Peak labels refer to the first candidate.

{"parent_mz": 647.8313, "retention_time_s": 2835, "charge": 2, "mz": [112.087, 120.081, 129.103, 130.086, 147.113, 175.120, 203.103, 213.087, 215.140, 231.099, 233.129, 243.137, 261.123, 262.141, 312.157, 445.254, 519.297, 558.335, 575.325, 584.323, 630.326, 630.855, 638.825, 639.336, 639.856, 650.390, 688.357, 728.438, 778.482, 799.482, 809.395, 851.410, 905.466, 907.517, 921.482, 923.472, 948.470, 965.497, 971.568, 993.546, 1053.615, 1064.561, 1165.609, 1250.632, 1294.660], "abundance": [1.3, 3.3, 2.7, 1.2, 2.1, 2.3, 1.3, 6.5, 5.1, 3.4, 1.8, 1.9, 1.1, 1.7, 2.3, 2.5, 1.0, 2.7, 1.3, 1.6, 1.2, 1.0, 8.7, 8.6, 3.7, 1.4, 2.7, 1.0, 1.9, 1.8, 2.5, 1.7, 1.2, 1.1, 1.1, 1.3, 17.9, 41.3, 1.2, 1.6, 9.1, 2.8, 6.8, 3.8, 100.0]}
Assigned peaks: 175.12 [y(1)], 519.30 [y(4)], 965.50 [y(7)], 1064.56 [y(8)], 1165.61 [y(9)], 231.10 [b(2)], 688.36 [y(5)-NH3], 851.41 [y(6)-NH3], 948.47 [y(7)-NH3], 213.09 [b(2)-H2O], 312.16 [b(3)-H2O], 203.10 [a(2)], 638.83 [precursor-H2O 2+], 1294.66 [precursor], 112.09 [imm R-NH3]
Top candidate: ETVPYWTRSR
Assignment confidence: high
Precursor error: +1.1 ppm
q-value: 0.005
From protein: Rac GTPase-activating protein 1 (RACGAP1, Q9H0H5)
Location: 237-246
Taxon: Homo sapiens

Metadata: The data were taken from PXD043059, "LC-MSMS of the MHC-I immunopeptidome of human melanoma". Origin (species): Homo sapiens. Sample conditions: extract: MHC class I immunoprecipitated peptides. Which protease was used? None; the peptides were measured undigested. MS instrument: orbitrap.